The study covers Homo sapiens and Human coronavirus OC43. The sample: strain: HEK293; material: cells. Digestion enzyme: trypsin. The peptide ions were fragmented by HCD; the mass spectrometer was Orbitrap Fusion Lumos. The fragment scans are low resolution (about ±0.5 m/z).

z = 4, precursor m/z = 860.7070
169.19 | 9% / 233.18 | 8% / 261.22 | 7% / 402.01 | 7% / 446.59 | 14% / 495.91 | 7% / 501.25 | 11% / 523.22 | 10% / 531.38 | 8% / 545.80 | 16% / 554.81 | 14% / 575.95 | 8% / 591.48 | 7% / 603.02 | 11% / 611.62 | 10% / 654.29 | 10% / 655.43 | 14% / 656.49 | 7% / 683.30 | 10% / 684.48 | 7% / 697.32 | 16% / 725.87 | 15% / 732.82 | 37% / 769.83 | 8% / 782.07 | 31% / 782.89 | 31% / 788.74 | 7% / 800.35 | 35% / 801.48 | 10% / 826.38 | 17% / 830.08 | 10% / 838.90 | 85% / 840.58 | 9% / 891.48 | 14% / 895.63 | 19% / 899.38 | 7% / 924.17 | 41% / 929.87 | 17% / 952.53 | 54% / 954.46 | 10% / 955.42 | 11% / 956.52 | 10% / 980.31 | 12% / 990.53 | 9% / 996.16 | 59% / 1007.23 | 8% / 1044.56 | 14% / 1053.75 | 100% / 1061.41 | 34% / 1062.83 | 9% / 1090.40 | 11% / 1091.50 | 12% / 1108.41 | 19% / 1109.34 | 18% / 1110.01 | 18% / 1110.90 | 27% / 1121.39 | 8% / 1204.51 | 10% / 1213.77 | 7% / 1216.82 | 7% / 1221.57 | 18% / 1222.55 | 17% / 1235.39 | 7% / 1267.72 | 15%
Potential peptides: {"M(ox)LEGPHYYTILDSGGIIVAIEHSSRPIN(deam)VIK": "70%"}
Precursor neutral mass: 3438.799 Da
Fragment ions:
169.19 | 9% ? / 233.18 | 8% a2 / 261.22 | 7% b2 / 402.01 | 7% ? / 446.59 | 14% ? / 495.91 | 7% ? / 501.25 | 11% ? / 523.22 | 10% ? / 531.38 | 8% ? / 545.80 | 16% ? / 554.81 | 14% b9^2 / 575.95 | 8% ? / 591.48 | 7% ? / 603.02 | 11% ? / 611.62 | 10% b10^2 / 654.29 | 10% ? / 655.43 | 14% ? / 656.49 | 7% ? / 683.30 | 10% ? / 684.48 | 7% ? / 697.32 | 16% ? / 725.87 | 15% ? / 732.82 | 37% y13^2 / 769.83 | 8% ? / 782.07 | 31% ? / 782.89 | 31% ? / 788.74 | 7% ? / 800.35 | 35% ? / 801.48 | 10% ? / 826.38 | 17% b7-H2O or b15^2 / 830.08 | 10% y15-H2O^2 / 838.90 | 85% y15^2 / 840.58 | 9% y7 / 891.48 | 14% ? / 895.63 | 19% y16^2 / 899.38 | 7% ? / 924.17 | 41% y17^2 / 929.87 | 17% ? / 952.53 | 54% y18^2 / 954.46 | 10% ? / 955.42 | 11% ? / 956.52 | 10% ? / 980.31 | 12% ? / 990.53 | 9% ? / 996.16 | 59% y19^2 / 1007.23 | 8% b8 / 1044.56 | 14% ? / 1053.75 | 100% y20^2 / 1061.41 | 34% ? / 1062.83 | 9% ? / 1090.40 | 11% b9-H2O / 1091.50 | 12% ? / 1108.41 | 19% b9 / 1109.34 | 18% ? / 1110.01 | 18% y21^2 / 1110.90 | 27% ? / 1121.39 | 8% ? / 1204.51 | 10% ? / 1213.77 | 7% b22^2 / 1216.82 | 7% ? / 1221.57 | 18% b10 / 1222.55 | 17% b10 iso1 / 1235.39 | 7% ? / 1267.72 | 15% ?